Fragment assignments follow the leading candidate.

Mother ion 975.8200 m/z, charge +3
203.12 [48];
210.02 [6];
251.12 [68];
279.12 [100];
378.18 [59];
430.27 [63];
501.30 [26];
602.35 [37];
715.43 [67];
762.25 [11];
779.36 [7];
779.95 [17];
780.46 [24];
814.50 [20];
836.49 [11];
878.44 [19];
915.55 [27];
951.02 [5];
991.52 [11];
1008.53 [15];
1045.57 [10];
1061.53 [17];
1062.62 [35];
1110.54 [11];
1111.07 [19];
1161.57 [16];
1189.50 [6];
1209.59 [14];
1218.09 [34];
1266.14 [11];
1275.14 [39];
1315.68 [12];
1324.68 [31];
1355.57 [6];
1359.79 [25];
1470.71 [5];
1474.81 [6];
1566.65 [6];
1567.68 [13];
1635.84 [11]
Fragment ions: 430.27 [y4], 501.30 [y5], 602.35 [y6], 715.43 [y7], 814.50 [y8], 915.55 [y9], 1062.62 [y10], 1359.79 [y13], 1474.81 [y14], 1110.54 [y20++], 1218.09 [y22++], 279.12 [b2], 378.18 [b3], 1209.59 [y22-NH3++], 251.12 [a2]
Best match: FMVINTVSFDHC(+57.02)DPSIFTVLTAPSVK (near certain, 99%)
Modifications: carbamidomethylation on C12 | Formula: C133H205N31O39S2 | Calculated monoisotopic mass: 2924.4452 Da | Precursor mass error: -2.4 ppm | Explained intensity: 61% | Bonds covered: 13 of 25 | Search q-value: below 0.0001 | Species: Caenorhabditis elegans | Measured neutral mass: 2924.438 Da

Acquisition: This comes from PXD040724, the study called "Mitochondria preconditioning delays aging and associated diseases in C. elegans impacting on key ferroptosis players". In terms of species, the sample is from Caenorhabditis elegans. Experimental condition: material: whole worms; extract: tryptic digest of worm lysate. Protease for the digest: trypsin. MS/MS acquired on Q Exactive.